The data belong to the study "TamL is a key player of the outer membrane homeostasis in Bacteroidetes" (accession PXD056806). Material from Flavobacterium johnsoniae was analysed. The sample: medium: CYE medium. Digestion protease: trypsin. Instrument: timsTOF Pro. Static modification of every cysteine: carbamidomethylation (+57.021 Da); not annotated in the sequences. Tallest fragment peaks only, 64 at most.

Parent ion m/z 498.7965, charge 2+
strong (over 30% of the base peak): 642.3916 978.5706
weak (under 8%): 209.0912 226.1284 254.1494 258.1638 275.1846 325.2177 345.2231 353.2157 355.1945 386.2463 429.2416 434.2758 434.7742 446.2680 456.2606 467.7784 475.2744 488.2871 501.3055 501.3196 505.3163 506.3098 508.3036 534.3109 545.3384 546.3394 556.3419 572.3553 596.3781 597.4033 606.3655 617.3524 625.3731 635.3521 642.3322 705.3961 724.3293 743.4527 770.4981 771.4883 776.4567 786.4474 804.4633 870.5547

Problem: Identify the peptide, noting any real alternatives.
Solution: EPKPVTAVR
Match confidence: 99%
Not ruled out: nothing close

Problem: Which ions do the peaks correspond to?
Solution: [(209.0912, "b2-H2O"), (345.2231, "y3"), (355.1945, "b3"), (429.2416, "y4-NH3"), (434.2758, "y8^2"), (446.2680, "y4"), (545.3384, "y5"), (625.3731, "y6-NH3"), (635.3521, "b6-NH3"), (642.3916, "y6"), (705.3961, "b7-H2O"), (770.4981, "y7"), (804.4633, "b8-H2O")]

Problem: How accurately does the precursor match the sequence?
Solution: The calculated m/z comes out at 498.7955, for an error of +2.1 ppm.

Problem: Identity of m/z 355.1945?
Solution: For m/z 355.1945, the assignment is b3: the first 3 residues (EPK), charge 1+.

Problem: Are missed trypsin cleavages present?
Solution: Missed sites: 0.

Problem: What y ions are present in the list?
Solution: y3, y4, y5, y6, y7 and y8.